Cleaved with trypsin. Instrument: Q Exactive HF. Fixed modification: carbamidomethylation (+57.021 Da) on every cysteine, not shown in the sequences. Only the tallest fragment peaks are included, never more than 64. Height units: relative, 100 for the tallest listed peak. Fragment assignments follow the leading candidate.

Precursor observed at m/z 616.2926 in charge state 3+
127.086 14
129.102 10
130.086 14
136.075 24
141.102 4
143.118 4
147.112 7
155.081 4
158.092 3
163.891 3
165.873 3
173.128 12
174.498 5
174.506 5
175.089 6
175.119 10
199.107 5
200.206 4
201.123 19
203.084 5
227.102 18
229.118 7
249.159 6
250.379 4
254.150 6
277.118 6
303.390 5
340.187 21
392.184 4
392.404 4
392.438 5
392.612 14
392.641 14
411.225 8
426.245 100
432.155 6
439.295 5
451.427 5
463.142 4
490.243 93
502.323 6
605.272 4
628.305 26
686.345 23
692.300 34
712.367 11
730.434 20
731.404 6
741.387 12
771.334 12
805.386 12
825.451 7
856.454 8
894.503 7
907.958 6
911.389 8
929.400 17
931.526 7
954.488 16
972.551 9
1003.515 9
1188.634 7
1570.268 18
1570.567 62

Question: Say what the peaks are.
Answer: 175.119 y1 +R; 490.243 y4 +PAM(+15.99); 605.272 y5 +D; 692.300 y6 +S; 805.386 y7 +L; 203.084 b2 +AM; 432.155 b4 +ND; 771.334 b7 +PEI; 929.400 b9 +AS; 158.092 y1-NH3; 426.245 y4-CH4SO; 628.305 y6-CH4SO; 741.387 y7-CH4SO; 911.389 b9-H2O; 175.089 a2; 340.187 internal-PEI; 411.225 internal-PEIA

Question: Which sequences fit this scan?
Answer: AMNDPEIASILSDPAM(+15.99)R (0.99)

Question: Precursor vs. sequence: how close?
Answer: The expected m/z is 616.2940, making the error -2.2 ppm.